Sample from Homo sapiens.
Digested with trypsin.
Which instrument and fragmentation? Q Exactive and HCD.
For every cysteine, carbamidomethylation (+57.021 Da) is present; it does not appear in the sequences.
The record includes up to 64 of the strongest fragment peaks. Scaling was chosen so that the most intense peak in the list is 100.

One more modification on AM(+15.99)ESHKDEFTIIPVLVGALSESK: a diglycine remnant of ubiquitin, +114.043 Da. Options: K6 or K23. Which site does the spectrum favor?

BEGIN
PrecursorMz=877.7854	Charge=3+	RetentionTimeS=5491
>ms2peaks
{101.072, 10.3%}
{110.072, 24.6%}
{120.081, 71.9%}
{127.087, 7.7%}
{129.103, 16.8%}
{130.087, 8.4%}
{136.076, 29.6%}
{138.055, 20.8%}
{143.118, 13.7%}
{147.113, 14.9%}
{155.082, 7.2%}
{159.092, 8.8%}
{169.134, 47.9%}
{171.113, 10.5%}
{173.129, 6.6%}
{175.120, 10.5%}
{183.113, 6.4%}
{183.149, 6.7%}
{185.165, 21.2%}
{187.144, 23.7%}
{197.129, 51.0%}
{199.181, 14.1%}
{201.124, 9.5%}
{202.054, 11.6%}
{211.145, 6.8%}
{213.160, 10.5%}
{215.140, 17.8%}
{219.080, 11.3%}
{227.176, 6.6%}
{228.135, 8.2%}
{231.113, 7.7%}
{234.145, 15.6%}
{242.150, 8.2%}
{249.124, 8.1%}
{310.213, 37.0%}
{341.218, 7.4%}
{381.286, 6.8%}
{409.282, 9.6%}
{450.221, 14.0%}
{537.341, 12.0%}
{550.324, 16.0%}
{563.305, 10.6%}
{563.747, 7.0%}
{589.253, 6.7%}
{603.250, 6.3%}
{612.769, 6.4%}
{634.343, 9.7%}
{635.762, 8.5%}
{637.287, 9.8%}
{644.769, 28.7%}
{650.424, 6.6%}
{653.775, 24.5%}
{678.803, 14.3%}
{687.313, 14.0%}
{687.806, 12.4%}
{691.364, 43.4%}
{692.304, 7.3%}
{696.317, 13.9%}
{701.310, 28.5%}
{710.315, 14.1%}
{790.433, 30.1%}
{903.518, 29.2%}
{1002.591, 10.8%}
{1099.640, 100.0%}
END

site: K6 | peptide: AM(+15.99)ESHK(+114.04)DEFTIIPVLVGALSESK. The observation of y7 at 691.364, y8 at 790.433 and y11 at 1099.640 is consistent with K6 and inconsistent with K23.

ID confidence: 0.99
Ions assigned: y1 (147.113) | y2 (234.145) | y4 (450.221) | y5 (563.305) | y6 (634.343) | y7 (691.364) | y8 (790.433) | y9 (903.518) | y10 (1002.591) | y11 (1099.640) | y11 2+ (550.324) | b2 (219.080) | b9 2+ (603.250) | b10 2+ (653.775) | b11 2+ (710.315) | y1-H2O (129.103) | y1-NH3 (130.087) | b2-CH4SO (155.082) | b10-H2O 2+ (644.769) | b11-H2O 2+ (701.310) | internal PV-CO (169.134) | internal LS-CO (173.129) | internal LS-H2O (183.113) | internal IP-CO (183.149) | internal VL-CO (185.165) | internal TI-CO (187.144) | internal PV (197.129) | internal II-CO (199.181) | internal LS (201.124) | internal IP (211.145) | internal VL (213.160) | internal TI (215.140) | internal II (227.176) | internal VGA (228.135) | internal FT-H2O (231.113) | internal GAL (242.150) | internal FT (249.124) | internal IPV (310.213) | internal LVGA (341.218) | internal PVLV (409.282) | internal PVLVGA (537.341) | imm. H (110.072) | imm. F (120.081)